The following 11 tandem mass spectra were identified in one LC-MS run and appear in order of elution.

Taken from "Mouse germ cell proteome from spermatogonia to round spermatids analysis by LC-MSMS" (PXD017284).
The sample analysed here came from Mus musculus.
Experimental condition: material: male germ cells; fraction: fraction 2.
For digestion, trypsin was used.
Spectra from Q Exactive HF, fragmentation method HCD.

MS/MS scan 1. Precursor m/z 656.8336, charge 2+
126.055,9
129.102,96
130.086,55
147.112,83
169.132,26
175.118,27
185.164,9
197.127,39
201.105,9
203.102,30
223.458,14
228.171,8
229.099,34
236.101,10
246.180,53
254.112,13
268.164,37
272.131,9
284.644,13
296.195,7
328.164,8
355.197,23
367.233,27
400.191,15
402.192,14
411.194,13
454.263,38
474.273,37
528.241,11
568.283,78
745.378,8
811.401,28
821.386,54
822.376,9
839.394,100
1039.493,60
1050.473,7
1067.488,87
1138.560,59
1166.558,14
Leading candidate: RDQPAPSSPMVK [0.99]
Neutral mass: 1311.653 Da
Peaks accounted for:
y(1) 147.112
y(2) 246.180
y(4) 474.273
y(7) 745.378
b(2) 272.131
b(3) 400.191
b(5) 568.283
b(8) 839.394
b(10) 1067.488
b(11) 1166.558
y(1)-H2O 129.102
y(1)-NH3 130.086
y(2)-H2O 228.171
y(11)-H2O 1138.560
b(8)-H2O 821.386
b(8)-NH3 822.376
b(8)-H2O++ 411.194
b(10)-NH3 1050.473
a(8) 811.401
a(10) 1039.493
internal PM-CO 201.105
internal PM 229.099

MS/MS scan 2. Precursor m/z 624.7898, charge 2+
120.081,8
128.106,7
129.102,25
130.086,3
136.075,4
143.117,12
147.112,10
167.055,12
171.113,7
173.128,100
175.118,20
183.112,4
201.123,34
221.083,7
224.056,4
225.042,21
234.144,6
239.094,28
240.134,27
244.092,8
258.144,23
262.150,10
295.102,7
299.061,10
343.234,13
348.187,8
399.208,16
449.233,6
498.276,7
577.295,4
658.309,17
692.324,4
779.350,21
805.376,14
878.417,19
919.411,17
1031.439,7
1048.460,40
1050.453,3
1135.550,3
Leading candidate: TVENFC[Carbamidomethyl]VHSR [0.99]
Neutral mass: 1247.565 Da
Peaks accounted for:
y(1) 175.118
y(2) 262.150
y(3) 399.208
y(4) 498.276
y(5) 658.309
y(6) 805.376
y(7) 919.411
y(8) 1048.460
b(2) 201.123
y(8)-NH3 1031.439
b(2)-H2O 183.112
a(2) 173.128
internal EN 244.092
Imm-F 120.081
Probable second peptide in the scan: LSGIVSDQTNSK/2 at m/z 624.82, with y(1) 147.112, y(2) 234.144, b(3) 258.144, y(3) 348.187, y(4) 449.233, y(5) 577.295, y(7) 779.350, y(8) 878.417, y(11) 1135.550

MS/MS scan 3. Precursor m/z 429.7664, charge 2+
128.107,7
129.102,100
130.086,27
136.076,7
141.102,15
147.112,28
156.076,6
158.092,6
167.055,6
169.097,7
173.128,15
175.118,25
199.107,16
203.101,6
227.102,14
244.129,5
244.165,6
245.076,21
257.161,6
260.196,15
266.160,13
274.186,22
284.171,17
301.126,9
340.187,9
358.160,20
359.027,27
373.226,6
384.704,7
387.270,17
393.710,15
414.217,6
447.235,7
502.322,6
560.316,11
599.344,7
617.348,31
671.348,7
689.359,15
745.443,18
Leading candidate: LKDELLK [0.95]
Neutral mass: 857.518 Da
Peaks accounted for:
y(1) 147.112
y(2) 260.196
y(4) 502.322
y(5) 617.348
y(6) 745.443
y(6)++ 373.226
b(5) 599.344
y(1)-H2O 129.102
y(1)-NH3 130.086
b(3)-NH3 340.187
internal DEL 358.160

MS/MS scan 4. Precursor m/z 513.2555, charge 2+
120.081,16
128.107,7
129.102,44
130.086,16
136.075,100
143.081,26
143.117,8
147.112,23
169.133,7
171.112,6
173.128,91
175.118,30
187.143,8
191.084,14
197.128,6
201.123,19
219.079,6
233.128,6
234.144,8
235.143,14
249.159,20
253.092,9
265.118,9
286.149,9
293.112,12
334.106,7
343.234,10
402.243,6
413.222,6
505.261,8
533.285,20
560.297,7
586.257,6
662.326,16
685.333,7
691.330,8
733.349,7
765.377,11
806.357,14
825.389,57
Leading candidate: TVYEMVQR [0.99]
Neutral mass: 1024.496 Da
Peaks accounted for:
y(1) 175.118
y(3) 402.243
y(4) 533.285
y(5) 662.326
y(6) 825.389
b(2) 201.123
y(2)-NH3 286.149
a(2) 173.128
internal YE-CO 265.118
internal YE 293.112
Imm-Y 136.075

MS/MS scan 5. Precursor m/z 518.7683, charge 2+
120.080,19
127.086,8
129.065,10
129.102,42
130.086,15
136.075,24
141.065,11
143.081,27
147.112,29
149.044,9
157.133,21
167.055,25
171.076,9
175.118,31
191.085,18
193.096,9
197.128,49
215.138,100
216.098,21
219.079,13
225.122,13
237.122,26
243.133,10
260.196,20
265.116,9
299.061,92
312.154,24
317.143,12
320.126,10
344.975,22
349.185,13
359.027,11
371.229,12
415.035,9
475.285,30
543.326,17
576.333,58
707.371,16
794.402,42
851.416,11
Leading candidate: ELSMTSQLK [0.99]
Neutral mass: 1035.522 Da
Peaks accounted for:
y(1) 147.112
y(2) 260.196
y(4) 475.285
y(5) 576.333
y(6) 707.371
y(7) 794.402
b(2) 243.133
y(1)-H2O 129.102
y(1)-NH3 130.086
y(3)-NH3 371.229
b(2)-H2O 225.122
b(3)-H2O 312.154
a(2) 215.138
internal TSQ 317.143
internal SMT 320.126

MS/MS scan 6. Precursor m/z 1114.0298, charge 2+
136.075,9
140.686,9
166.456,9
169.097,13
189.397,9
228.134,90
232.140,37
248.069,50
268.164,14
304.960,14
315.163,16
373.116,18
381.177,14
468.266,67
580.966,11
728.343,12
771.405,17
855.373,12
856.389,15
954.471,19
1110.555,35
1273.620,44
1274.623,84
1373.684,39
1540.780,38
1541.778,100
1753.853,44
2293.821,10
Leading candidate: VQSC[Carbamidomethyl]PDPAVYGVVQSGDHVGR [0.90]
Neutral mass: 2226.045 Da
Peaks accounted for:
y(2) 232.140
y(4) 468.266
y(9) 954.471
y(11) 1110.555
y(12) 1273.620
y(15) 1540.780
b(2) 228.134
b(3) 315.163
b(8) 855.373
internal PA 169.097
internal SC[Carbamidomethyl] 248.069
internal PAV 268.164
internal C[Carbamidomethyl]PD 373.116
internal PDPA 381.177
Imm-Y 136.075

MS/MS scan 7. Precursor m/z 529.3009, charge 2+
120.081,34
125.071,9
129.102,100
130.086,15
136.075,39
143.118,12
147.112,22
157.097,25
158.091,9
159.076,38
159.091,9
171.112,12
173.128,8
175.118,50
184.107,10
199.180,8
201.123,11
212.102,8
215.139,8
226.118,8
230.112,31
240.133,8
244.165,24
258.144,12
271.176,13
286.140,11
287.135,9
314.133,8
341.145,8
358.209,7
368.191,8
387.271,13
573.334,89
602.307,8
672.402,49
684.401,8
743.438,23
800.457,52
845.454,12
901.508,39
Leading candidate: GVTGAVGEVLR [0.99]
Neutral mass: 1056.587 Da
Peaks accounted for:
y(1) 175.118
y(3) 387.271
y(5) 573.334
y(6) 672.402
y(7) 743.438
y(8) 800.457
y(9) 901.508
b(2) 157.097
b(3) 258.144
y(1)-NH3 158.091
y(2)-NH3 271.176
b(3)-H2O 240.133
b(5)-H2O 368.191
a(2) 129.102
internal AV-CO 143.118
internal TG 159.076
internal AV 171.112
internal VT-CO 173.128
internal VT 201.123
internal TGA-H2O 212.102
internal TGA 230.112
internal VGE 286.140

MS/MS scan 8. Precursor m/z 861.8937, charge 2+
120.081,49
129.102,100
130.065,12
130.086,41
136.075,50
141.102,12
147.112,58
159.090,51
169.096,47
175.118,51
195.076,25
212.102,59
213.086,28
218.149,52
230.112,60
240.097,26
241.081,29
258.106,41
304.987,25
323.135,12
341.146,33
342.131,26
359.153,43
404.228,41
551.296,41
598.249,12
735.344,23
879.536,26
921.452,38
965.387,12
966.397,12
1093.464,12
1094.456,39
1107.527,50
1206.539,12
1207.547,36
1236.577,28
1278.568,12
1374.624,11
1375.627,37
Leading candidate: QETQEWNQQFWAK [0.99]
Neutral mass: 1721.773 Da
Peaks accounted for:
y(1) 147.112
y(2) 218.149
y(3) 404.228
y(4) 551.296
y(7) 921.452
y(8) 1107.527
y(9) 1236.577
b(2) 258.106
b(3) 359.153
y(1)-H2O 129.102
y(1)-NH3 130.086
b(2)-H2O 240.097
b(2)-NH3 241.081
b(3)-H2O 341.146
b(3)-NH3 342.131
b(5)-H2O 598.249
a(2) 230.112
Imm-F 120.081
Imm-W 159.090

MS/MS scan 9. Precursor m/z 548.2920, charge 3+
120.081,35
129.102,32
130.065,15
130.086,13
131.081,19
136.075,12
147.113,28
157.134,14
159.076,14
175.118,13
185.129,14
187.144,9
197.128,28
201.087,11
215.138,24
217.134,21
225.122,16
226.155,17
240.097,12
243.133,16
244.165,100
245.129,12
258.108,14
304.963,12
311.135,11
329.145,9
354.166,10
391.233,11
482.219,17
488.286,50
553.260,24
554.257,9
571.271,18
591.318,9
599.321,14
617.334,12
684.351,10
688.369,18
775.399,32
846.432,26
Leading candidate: ELEQALLASAEPFPK [0.99]
Neutral mass: 1641.854 Da
Peaks accounted for:
y(1) 147.113
y(2) 244.165
y(3) 391.233
y(4) 488.286
y(5) 617.334
y(6) 688.369
y(7) 775.399
y(8) 846.432
b(2) 243.133
b(5) 571.271
b(6) 684.351
y(1)-H2O 129.102
y(1)-NH3 130.086
y(2)-H2O 226.155
y(5)-H2O 599.321
b(2)-H2O 225.122
b(3)-H2O 354.166
b(4)-H2O 482.219
b(5)-H2O 553.260
a(2) 215.138
internal AS-CO 131.081
internal AL-CO 157.134
internal AS 159.076
internal AL 185.129
internal AE 201.087
internal PF-CO 217.134
internal EQ-H2O 240.097
internal PF 245.129
internal EQ 258.108
internal EQA-H2O 311.135
internal EQA 329.145
Imm-F 120.081

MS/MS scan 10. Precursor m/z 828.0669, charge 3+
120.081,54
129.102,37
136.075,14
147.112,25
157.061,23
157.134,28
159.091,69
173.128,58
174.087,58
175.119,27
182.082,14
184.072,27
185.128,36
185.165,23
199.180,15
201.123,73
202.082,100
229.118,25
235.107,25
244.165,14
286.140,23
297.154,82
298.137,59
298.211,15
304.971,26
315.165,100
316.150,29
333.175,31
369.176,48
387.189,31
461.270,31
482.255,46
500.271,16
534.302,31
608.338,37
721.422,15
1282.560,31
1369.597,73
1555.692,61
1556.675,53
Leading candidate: NSILAIDSIWSDTDDDIFKGEK [0.90]
Neutral mass: 2481.179 Da
Peaks accounted for:
y(1) 147.112
y(3) 333.175
y(4) 461.270
y(5) 608.338
y(6) 721.422
y(12) 1369.597
y(13) 1555.692
b(2) 202.082
b(3) 315.165
y(1)-H2O 129.102
y(3)-NH3 316.150
b(2)-H2O 184.072
b(3)-H2O 297.154
b(3)-NH3 298.137
b(5)-NH3 482.255
a(2) 174.087
internal LA-CO 157.134
internal SI-CO 173.128
internal LA 185.128
internal SI 201.123
internal ID 229.118
internal ILA 298.211
internal AIDS 387.189
Imm-F 120.081
Imm-W 159.091

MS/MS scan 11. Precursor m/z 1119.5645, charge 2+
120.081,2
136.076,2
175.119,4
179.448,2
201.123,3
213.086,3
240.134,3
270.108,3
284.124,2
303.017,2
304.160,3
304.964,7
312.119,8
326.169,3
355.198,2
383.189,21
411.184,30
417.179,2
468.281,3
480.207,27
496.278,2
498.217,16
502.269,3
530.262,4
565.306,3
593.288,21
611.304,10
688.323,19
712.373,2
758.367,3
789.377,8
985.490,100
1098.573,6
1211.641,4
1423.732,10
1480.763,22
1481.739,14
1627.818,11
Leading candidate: [Gln->pyro-Glu]-QEAVSLFGPDLIPVTPASEER [0.99]
Neutral mass: 2237.114 Da
Peaks accounted for:
y(1) 175.119
y(2) 304.160
y(6) 688.323
y(7) 789.377
y(9) 985.490
y(10) 1098.573
y(11) 1211.641
y(13) 1423.732
y(13)++ 712.373
y(14) 1480.763
y(15) 1627.818
b(3) 312.119
b(4) 411.184
b(5) 498.217
b(6) 611.304
b(7) 758.367
b(5)-H2O 480.207
b(6)-H2O 593.288
a(2) 213.086
a(3) 284.124
a(4) 383.189
internal SL 201.123
internal GPD 270.108
internal PDL 326.169
Imm-F 120.081